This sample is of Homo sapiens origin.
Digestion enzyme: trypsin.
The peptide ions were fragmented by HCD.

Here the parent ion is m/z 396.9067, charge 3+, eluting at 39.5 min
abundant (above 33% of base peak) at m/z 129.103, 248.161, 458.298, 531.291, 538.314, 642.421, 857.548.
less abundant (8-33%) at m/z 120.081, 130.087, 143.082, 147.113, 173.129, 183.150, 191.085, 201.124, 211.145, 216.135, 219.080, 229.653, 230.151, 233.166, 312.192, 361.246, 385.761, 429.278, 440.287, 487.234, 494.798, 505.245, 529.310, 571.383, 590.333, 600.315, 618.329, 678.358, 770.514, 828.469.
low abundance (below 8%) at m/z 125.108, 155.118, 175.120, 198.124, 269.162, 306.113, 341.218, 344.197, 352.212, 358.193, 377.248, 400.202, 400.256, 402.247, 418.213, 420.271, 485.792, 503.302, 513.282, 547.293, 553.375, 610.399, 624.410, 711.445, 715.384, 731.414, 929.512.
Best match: LSMSKALPLTK - 99%
Modified residues: none
Formula: C53H97N13O15S
Calculated mass: 1187.6948 Da
Intensity explained: 80%
Cleavages seen: 10 of 10
Source protein: Polymerase delta-interacting protein 3 (POLDIP3, Q9BY77)
Location: 219-229
Order not fixed by the main ion series: none
What each peak is:
* 129.10 = y1-H2O
* 130.09 = y1-NH3
* 147.11 = y1
* 173.13 = a2
* 183.15 = LP-CO internal
* 191.09 = SM-CO internal
* 198.12 = SK-H2O internal
* 201.12 = b2
* 211.15 = LP internal
* 216.14 = SK internal
* 219.08 = SM internal
* 229.65 = y4²⁺
* 230.15 = y2-H2O
* 248.16 = y2
* 306.11 = SMS internal
* 312.19 = PLT internal
* 361.25 = y3
* 377.25 = y7-NH3²⁺
* 385.76 = y7²⁺
* 400.26 = SKAL internal
* 418.21 = MSKA internal
* 420.27 = y8-H2O²⁺
* 429.28 = y8²⁺
* 440.29 = y4-H2O
* 458.30 = y4
* 485.79 = y9-H2O²⁺
* 494.80 = y9²⁺
* 529.31 = y10-H2O²⁺
* 538.31 = y10²⁺
* 547.29 = b5
* 553.38 = y5-H2O
* 571.38 = y5
* 590.33 = a6
* 600.32 = b6-H2O
* 618.33 = b6
* 624.41 = y6-H2O
* 642.42 = y6
* 731.41 = b7
* 770.51 = y7
* 828.47 = b8
* 857.55 = y8